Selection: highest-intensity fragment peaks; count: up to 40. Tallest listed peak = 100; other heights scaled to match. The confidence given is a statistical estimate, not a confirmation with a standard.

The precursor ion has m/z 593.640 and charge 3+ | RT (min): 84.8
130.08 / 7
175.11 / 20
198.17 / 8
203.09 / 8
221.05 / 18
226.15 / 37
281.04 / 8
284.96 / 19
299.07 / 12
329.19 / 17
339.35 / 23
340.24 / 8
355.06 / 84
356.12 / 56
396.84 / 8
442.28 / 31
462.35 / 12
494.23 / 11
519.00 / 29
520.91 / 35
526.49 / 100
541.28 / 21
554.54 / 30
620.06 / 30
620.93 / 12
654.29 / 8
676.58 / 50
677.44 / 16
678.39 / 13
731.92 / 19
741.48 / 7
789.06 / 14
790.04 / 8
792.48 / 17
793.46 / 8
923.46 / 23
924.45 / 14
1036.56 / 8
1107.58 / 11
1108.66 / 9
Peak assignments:
y1 175.11
b2 203.09
y3 329.19
y7^2+ 396.84
y4 442.28
y8^2+ 462.35
b9^2+ or y13^3+ 494.23
y9^2+ 519.00
y14^3+ 526.49
b5 or y5 541.28
y10^2+ 554.54
y11^2+ or b11^2+ 620.06
b6-H2O 654.29
y12^2+ 676.58
y6 678.39
y14^2+ 789.06
y7 792.48
y7 isotope 793.46
y8 923.46
y8 isotope 924.45
y9 1036.56
y10 1107.58
y10 isotope 1108.66
Assignment: DSPQLMAIMNHVLGPR
ID confidence: high
Modified residues: none; Calculated mass: 1777.8967 Da; Intensity explained: 56%; Bonds covered: 10 of 15; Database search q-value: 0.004; Measured neutral mass: 1777.898 Da; Termini: one end was not made by the enzyme; Order taken from the database: D1-S2, P3-Q4, L5-M6, H11-V12, G14-P15

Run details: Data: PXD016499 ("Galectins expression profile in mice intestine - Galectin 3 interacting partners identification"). The sample analysed here came from Mus musculus. Sample details: strain: C57BL/6; material: jejunum enterocytes. The protein sample was treated with trypsin for digestion. Tandem mass spectra were obtained by HCD. Expect fragment mass errors of up to 0.5 m/z.